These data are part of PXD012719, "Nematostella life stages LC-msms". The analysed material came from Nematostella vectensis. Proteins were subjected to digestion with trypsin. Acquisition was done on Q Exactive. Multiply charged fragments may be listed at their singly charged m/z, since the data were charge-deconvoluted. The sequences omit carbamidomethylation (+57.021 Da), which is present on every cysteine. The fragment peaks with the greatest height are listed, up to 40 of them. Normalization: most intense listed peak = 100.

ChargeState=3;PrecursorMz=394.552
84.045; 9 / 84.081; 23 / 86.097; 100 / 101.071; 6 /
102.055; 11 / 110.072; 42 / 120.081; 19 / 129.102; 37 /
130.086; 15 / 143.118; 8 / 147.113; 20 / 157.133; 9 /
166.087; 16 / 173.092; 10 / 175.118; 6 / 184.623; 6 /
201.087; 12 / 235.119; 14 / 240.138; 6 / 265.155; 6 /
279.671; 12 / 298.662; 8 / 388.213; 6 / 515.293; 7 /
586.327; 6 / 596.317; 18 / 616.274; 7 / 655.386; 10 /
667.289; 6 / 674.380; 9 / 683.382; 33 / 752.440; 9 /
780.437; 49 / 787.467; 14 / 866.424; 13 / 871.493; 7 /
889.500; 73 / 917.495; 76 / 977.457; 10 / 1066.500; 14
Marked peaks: no ion series assigned
Suggested sequence: unidentified